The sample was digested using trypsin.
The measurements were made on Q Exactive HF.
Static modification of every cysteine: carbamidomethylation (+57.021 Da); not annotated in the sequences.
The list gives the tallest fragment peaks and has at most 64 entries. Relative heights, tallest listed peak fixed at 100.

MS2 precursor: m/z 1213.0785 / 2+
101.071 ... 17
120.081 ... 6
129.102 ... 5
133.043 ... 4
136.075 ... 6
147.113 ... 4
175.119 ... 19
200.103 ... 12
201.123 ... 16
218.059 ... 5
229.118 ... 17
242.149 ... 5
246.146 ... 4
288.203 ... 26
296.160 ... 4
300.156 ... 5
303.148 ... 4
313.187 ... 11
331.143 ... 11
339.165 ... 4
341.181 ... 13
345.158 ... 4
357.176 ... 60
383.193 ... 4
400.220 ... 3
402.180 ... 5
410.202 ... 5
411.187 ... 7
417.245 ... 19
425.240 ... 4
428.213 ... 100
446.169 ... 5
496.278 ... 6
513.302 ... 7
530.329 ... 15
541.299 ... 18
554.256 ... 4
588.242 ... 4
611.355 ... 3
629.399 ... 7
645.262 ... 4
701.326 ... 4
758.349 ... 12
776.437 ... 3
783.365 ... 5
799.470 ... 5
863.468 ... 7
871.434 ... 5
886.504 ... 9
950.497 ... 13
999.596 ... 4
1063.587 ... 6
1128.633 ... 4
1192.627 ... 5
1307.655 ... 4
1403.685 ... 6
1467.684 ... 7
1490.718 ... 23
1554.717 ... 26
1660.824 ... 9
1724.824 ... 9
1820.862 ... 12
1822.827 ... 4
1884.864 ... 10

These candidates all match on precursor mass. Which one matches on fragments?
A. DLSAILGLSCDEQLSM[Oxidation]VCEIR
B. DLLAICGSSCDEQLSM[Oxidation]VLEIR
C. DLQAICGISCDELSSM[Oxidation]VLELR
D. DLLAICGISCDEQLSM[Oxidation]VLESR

Option C, DLQAICGISCDELSSM[Oxidation]VLELR. b and y ions matched to peaks: 4 for A, 8 for B, 22 for C and 4 for D.

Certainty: 0.99
Annotated peaks: [(428.213, "b4"), (357.176, "b3"), (288.203, "y2"), (1554.717, "y13"), (1490.718, "y13-64"), (175.119, "y1"), (417.245, "y3"), (541.299, "b5"), (101.071, "Imm-Q"), (229.118, "b2"), (201.123, "a2"), (530.329, "y4"), (950.497, "y8"), (758.349, "b7"), (200.103, "QA internal"), (1820.862, "y16-64"), (331.143, "ICG internal"), (313.187, "LQA internal"), (1884.864, "y16"), (1724.824, "y15"), (886.504, "y8-64"), (1660.824, "y15-64"), (863.468, "y7"), (629.399, "y5"), (1467.684, "y12"), (411.187, "b4-17"), (513.302, "y4-17"), (1063.587, "y9"), (1403.685, "y12-64"), (410.202, "b4-18"), (242.149, "LQ internal"), (1192.627, "y10"), (402.180, "AICG internal"), (871.434, "b8"), (799.470, "y7-64"), (218.059, "CG internal"), (1307.655, "y11"), (1128.633, "y10-64"), (133.043, "Imm-C(cam)"), (345.158, "AIC internal"), (339.165, "b3-18"), (701.326, "b6"), (400.220, "y3-17"), (776.437, "y6")]